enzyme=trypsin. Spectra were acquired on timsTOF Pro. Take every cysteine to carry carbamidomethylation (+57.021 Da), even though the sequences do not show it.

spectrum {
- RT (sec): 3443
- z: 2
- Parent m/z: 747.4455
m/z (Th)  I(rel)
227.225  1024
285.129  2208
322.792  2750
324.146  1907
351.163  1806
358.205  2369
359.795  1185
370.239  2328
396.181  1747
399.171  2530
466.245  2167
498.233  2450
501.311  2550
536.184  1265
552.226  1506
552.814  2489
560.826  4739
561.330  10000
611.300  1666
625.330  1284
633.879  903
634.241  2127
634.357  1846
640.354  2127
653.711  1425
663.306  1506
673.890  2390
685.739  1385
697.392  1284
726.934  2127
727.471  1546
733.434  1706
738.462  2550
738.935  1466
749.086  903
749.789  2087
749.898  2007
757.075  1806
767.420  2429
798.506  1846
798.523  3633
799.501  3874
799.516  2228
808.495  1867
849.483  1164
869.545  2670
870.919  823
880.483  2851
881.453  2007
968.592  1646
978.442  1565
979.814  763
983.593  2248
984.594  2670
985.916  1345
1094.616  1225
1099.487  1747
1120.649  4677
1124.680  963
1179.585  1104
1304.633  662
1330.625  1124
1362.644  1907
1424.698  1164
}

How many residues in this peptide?
Residue count: 13.

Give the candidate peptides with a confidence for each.
1. LLFHNAALLNLVR (confident)

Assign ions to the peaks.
[(501.311, "y4"), (727.471, "y6"), (798.523, "y7"), (869.545, "y8"), (983.593, "y9"), (1120.649, "y10"), (560.826, "y10++"), (634.357, "y11++"), (625.330, "b5"), (767.420, "b7"), (880.483, "b8"), (370.239, "y3-NH3"), (738.935, "precursor-NH3++"), (399.171, "FHN internal"), (984.594, "y9 13C")]